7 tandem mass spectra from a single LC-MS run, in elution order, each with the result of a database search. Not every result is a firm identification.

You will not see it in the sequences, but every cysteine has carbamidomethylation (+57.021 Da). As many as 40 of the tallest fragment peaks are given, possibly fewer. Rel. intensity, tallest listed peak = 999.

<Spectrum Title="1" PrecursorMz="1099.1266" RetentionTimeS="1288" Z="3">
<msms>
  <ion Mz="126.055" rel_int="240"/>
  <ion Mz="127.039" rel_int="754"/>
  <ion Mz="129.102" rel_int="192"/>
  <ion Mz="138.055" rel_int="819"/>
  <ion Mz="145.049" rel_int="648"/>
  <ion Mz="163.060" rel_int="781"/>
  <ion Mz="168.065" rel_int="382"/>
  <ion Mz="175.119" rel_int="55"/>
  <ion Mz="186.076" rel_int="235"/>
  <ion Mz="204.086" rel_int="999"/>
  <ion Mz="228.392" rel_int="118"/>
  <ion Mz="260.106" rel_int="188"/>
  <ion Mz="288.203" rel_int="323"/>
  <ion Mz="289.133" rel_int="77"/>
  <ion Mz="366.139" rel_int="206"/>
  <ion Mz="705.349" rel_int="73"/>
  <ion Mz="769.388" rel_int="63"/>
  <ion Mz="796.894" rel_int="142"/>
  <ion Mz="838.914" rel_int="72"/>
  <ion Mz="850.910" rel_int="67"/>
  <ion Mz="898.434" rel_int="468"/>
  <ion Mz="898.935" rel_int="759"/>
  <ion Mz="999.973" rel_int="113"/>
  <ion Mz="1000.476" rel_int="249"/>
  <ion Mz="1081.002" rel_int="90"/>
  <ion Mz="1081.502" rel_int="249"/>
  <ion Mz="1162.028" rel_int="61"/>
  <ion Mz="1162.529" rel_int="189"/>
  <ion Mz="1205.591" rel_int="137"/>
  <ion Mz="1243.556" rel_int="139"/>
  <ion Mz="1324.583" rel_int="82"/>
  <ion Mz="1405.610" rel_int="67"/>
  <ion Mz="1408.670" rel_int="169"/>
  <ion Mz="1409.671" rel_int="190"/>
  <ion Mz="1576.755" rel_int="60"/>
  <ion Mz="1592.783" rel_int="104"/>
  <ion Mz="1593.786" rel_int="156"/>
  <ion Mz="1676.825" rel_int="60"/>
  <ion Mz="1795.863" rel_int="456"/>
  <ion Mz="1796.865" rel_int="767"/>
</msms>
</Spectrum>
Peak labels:
175.12: y(1) +R
288.20: y(2) +I
705.35: y(6)
1205.59: y(11)
260.11: b(2) +VC
138.06: ox HexNAc fragment
168.07: ox HexNAc-2H2O
186.08: ox HexNAc-H2O
204.09: ox HexNAc
366.14: ox HexHexNAc
796.89: Y0^2+
898.43: Y1^2+
999.97: Y2^2+
1081.00: Y3^2+
1162.03: Y4^2+
1592.78: Y0
1795.86: Y1
289.13: internal-CK
898.94: Y1^2+ iso1
1000.48: Y2^2+ iso1
1593.79: Y0 iso1
1796.87: Y1 iso1
Possible peptides:
  VCKPFAN[Glycan:HexNAc2Hex8]ASTNDIR [90%]
Molecular formula: C131H215N23O72S; Stretches of unproven order: V1-C2, P4-A8, S9-D12

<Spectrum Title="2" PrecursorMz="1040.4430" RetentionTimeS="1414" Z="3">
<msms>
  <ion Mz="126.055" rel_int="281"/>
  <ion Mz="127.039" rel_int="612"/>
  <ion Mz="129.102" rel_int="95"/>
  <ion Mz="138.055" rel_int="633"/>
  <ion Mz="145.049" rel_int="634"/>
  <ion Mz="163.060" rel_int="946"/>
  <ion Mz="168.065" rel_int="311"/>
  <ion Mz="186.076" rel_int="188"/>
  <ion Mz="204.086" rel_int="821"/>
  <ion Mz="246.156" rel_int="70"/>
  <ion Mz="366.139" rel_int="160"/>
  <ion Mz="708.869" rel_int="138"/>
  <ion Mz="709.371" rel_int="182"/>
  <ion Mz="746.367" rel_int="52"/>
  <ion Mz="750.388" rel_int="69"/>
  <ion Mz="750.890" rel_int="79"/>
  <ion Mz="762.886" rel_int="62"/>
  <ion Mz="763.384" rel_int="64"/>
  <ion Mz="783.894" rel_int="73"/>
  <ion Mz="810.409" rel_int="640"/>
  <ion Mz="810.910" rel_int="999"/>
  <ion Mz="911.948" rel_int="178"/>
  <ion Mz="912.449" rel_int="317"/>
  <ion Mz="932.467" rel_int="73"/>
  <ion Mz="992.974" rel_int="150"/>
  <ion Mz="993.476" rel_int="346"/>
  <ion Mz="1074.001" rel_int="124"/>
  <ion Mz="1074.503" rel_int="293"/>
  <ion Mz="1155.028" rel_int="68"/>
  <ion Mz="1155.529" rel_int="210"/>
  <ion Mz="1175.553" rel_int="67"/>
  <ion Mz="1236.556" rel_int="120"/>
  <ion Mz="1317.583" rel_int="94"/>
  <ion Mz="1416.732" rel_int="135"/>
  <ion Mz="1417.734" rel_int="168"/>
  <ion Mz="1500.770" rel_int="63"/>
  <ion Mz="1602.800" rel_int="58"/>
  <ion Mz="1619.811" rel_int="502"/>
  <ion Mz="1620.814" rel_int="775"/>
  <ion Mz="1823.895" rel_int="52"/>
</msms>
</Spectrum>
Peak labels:
246.16: y(2) +AR
746.37: y(6)
932.47: y(8) +SV
1175.55: y(10) +NE
138.06: ox HexNAc fragment
168.07: ox HexNAc-2H2O
186.08: ox HexNAc-H2O
204.09: ox HexNAc
366.14: ox HexHexNAc
708.87: Y0^2+
810.41: Y1^2+
911.95: Y2^2+
992.97: Y3^2+
1074.00: Y4^2+
1155.03: Y5^2+
1416.73: Y0
1619.81: Y1
709.37: Y0^2+ iso1
810.91: Y1^2+ iso1
912.45: Y2^2+ iso1
993.48: Y3^2+ iso1
1074.50: Y4^2+ iso1
1417.73: Y0 iso1
1620.81: Y1 iso1
Possible peptides:
  KIN[Glycan:HexNAc2Hex8]ESVEELEAR [90%]
Molecular formula: C123H207N19O73; Stretches of unproven order: K1-I2, N3-E4, S5-V6, E7-E10, A11-R12

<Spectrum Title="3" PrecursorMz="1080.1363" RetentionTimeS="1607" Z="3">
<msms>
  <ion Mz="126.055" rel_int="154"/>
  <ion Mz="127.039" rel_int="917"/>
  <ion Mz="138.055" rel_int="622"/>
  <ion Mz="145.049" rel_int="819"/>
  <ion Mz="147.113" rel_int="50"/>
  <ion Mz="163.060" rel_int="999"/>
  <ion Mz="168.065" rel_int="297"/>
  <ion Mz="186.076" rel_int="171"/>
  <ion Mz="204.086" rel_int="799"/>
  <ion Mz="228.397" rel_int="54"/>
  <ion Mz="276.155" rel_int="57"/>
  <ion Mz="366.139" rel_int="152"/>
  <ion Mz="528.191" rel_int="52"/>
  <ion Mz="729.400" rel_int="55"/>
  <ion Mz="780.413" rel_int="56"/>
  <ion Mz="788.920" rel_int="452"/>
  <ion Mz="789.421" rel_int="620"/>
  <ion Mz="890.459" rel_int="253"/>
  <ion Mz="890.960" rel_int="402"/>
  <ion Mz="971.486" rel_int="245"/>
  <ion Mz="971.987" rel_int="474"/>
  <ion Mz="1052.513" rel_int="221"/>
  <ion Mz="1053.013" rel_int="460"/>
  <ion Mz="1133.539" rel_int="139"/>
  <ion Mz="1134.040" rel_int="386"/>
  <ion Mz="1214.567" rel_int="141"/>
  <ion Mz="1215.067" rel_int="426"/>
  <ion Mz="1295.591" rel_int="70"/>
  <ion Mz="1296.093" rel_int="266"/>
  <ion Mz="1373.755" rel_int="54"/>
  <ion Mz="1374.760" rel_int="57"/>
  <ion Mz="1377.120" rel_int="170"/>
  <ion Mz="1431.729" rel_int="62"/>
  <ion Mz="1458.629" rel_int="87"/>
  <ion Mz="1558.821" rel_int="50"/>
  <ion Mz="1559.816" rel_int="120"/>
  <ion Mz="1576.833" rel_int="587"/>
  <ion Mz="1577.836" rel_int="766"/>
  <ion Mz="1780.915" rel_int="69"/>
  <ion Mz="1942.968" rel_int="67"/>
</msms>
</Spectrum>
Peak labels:
147.11: y(1) +K
276.16: y(2) +E
138.06: ox HexNAc fragment
168.07: ox HexNAc-2H2O
186.08: ox HexNAc-H2O
204.09: ox HexNAc
366.14: ox HexHexNAc
528.19: ox Hex2HexNAc
788.92: Y1^2+
890.46: Y2^2+
971.49: Y3^2+
1052.51: Y4^2+
1133.54: Y5^2+
1373.76: Y0
1576.83: Y1
789.42: Y1^2+ iso1
890.96: Y2^2+ iso1
971.99: Y3^2+ iso1
1053.01: Y4^2+ iso1
1374.76: Y0 iso1
1577.84: Y1 iso1
Possible peptides:
  QRIQN[Glycan:HexNAc2Hex9]LTMIEK [90%]
Molecular formula: C128H220N20O73S; Stretches of unproven order: Q1-I9

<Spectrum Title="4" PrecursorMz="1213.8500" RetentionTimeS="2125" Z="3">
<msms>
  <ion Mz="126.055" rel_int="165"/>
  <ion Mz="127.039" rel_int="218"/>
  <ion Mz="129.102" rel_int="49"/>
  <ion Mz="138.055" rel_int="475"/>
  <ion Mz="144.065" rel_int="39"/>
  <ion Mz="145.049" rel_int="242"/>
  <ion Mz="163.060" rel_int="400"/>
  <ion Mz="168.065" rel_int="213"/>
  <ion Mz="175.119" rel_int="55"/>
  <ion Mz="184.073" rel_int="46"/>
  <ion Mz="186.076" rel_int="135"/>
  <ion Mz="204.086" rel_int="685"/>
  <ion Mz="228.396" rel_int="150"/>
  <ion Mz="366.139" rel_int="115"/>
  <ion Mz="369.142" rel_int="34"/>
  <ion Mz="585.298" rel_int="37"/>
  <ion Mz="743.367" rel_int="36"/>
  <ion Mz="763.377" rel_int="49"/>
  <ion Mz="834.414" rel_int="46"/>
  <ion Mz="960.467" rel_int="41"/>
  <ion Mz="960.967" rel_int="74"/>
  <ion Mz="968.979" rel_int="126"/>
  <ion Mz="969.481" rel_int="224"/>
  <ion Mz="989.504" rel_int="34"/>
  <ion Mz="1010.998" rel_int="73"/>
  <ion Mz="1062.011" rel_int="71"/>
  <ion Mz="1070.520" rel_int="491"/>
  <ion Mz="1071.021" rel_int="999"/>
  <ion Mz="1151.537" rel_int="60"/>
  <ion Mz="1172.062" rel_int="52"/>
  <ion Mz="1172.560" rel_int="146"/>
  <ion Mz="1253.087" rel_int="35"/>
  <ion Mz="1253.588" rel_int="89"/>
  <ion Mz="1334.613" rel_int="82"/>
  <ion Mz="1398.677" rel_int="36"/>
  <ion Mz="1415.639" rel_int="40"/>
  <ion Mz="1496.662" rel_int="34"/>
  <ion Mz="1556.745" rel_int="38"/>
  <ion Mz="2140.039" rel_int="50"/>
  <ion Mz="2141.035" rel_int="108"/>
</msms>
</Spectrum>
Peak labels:
175.12: y(1) +R
763.38: y(6)
834.41: y(7) +A
585.30: b(5)
743.37: b(7) +SA
989.50: b(9) +FV
138.06: ox HexNAc fragment
144.07: ox HexNAc fragment
168.07: ox HexNAc-2H2O
186.08: ox HexNAc-H2O
204.09: ox HexNAc
366.14: ox HexHexNAc
968.98: Y0^2+
1070.52: Y1^2+
1172.06: Y2^2+
1253.09: Y3^2+
2140.04: Y1
969.48: Y0^2+ iso1
1071.02: Y1^2+ iso1
1253.59: Y3^2+ iso1
2141.04: Y1 iso1
Possible peptides:
  KQQAESAFVN[Glycan:HexNAc2Hex8]ATMQVER [90%]
Molecular formula: C145H239N27O78S; Stretches of unproven order: K1-E5, S6-A7, F8-V9, T12-E16

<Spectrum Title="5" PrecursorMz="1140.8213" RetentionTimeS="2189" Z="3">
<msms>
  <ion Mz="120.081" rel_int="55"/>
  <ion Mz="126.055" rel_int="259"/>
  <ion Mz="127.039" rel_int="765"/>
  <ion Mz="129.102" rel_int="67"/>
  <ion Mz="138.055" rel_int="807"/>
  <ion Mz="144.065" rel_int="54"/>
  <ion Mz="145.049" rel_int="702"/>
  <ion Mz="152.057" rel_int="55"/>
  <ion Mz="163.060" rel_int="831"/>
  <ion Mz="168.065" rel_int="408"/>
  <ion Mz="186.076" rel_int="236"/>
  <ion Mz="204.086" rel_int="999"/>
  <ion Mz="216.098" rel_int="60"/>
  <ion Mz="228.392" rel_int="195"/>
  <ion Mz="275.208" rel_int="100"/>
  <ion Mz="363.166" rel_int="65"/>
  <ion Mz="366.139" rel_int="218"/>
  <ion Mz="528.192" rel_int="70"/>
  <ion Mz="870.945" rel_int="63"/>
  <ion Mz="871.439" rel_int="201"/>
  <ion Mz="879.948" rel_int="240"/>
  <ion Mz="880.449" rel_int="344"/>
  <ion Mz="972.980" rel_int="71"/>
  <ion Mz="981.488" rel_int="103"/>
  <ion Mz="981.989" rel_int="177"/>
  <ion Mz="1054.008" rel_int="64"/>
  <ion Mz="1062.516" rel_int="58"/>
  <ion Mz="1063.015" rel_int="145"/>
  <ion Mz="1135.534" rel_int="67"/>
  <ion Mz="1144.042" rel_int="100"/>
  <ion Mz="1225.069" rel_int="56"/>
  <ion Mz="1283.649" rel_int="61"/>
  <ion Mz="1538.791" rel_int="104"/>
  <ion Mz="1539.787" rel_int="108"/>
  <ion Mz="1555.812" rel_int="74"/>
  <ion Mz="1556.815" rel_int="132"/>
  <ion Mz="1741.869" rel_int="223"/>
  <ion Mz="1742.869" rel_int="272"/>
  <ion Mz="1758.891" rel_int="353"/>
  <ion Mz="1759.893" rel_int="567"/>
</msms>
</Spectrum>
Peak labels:
275.21: y(2) +KK
216.10: b(2) +QS
363.17: b(3) +F
129.10: y(1)-18
138.06: ox HexNAc fragment
144.07: ox HexNAc fragment
168.07: ox HexNAc-2H2O
186.08: ox HexNAc-H2O
204.09: ox HexNAc
366.14: ox HexHexNAc
528.19: ox Hex2HexNAc
879.95: Y1^2+
981.49: Y2^2+
1062.52: Y3^2+
1555.81: Y0
1758.89: Y1
120.08: F immonium
880.45: Y1^2+ iso1
981.99: Y2^2+ iso1
1063.02: Y3^2+ iso1
1556.82: Y0 iso1
1759.89: Y1 iso1
Possible peptides:
  QSFIGGN[Glycan:HexNAc2Hex9]YSLVDKK [90%]
Molecular formula: C140H226N20O77; Stretches of unproven order: Q1-S2, I4-D12

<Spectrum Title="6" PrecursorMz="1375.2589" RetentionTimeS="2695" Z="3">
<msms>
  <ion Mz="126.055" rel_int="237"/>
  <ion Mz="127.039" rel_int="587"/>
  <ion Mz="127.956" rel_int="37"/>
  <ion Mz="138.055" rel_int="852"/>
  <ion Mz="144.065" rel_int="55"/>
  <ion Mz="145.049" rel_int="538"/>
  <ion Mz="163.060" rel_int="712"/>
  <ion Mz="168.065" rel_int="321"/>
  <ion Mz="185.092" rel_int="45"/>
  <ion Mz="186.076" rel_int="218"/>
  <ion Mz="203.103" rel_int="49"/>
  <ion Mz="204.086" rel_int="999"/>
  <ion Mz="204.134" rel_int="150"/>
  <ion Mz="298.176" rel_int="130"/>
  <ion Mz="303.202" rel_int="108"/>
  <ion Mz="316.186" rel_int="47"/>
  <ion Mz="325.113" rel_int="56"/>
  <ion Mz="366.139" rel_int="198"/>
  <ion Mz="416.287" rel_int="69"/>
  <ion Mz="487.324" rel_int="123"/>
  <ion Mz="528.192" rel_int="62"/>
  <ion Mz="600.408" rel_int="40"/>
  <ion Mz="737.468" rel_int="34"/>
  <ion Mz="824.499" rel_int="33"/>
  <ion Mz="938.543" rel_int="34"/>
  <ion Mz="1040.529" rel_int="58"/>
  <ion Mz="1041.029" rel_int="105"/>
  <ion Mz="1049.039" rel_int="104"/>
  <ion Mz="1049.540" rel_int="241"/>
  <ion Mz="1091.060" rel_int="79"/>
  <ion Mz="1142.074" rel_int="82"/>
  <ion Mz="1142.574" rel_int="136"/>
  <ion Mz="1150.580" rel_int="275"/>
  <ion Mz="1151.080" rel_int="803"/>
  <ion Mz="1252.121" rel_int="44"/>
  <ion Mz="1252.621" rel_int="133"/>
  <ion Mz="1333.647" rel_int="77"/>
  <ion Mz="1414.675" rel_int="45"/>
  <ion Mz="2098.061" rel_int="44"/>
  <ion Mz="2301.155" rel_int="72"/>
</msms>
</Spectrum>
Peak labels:
204.13: y(2) +GK
303.20: y(3) +V
416.29: y(4) +L
487.32: y(5) +A
600.41: y(6) +I
737.47: y(7) +H
824.50: y(8) +S
938.54: y(9) +N
203.10: b(2) +TT
316.19: b(3) +L
185.09: b(2)-18
298.18: b(3)-18
138.06: ox HexNAc fragment
144.07: ox HexNAc fragment
168.07: ox HexNAc-2H2O
186.08: ox HexNAc-H2O
204.09: ox HexNAc
366.14: ox HexHexNAc
528.19: ox Hex2HexNAc
1049.04: Y0^2+
1150.58: Y1^2+
1252.12: Y2^2+
1049.54: Y0^2+ iso1
Possible peptides:
  TTLVDNNTWNNSHIALVGK, carrying an N-glycan of composition HexNAc2Hex10 (+2026.687 Da) at an undetermined site [90%]

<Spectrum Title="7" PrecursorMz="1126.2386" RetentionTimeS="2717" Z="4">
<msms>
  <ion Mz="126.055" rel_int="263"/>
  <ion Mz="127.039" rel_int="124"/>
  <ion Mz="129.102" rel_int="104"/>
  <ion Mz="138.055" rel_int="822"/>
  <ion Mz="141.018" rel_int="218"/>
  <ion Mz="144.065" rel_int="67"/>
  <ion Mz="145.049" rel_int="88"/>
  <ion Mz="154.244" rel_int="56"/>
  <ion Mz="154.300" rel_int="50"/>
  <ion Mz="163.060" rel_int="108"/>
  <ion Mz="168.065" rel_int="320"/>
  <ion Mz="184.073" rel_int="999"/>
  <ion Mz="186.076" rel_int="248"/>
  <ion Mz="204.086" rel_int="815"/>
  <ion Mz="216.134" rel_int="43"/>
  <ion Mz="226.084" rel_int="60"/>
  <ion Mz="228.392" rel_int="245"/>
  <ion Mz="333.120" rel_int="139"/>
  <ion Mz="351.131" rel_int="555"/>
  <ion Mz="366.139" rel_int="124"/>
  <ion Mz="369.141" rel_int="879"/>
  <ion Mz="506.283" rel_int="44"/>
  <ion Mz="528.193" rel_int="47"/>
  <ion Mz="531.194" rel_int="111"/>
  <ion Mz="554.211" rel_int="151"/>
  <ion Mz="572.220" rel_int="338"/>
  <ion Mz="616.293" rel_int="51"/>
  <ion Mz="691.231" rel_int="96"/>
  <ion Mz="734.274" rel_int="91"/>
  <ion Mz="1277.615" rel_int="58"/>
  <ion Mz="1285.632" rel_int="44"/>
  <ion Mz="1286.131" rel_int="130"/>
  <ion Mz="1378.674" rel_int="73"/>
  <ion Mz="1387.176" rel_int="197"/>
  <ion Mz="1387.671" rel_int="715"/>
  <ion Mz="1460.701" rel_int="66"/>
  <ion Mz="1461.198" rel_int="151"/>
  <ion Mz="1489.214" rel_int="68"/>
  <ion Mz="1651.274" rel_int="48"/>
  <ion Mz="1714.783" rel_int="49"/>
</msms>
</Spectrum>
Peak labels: -
Possible peptides: no reliable match

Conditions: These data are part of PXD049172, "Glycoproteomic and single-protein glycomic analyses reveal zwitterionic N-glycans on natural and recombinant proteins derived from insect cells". The study's record names Spodoptera frugiperda and Trichoplusia ni. Qualitative glycoproteomic survey of the native N-glycoproteome of insect cell lines used for recombinant protein production, looking for non-human glycan features such as phosphorylcholine and glucuronic acid. Whole-cell tryptic digests were enriched for glycopeptides by ion-pairing HILIC, and individual fractions were analysed by LC-MS/MS. These runs are fractions of a single pooled Sf9 sample. Sample conditions: strain: Sf9; material: whole cell lysate; medium: IPL-41 medium without additives; time: 4 days; extract: tryptic glycopeptides, IP-HILIC enriched; fraction: IP-HILIC fraction 37. The proteins underwent trypsin digestion. Instrument | Orbitrap Exploris 480.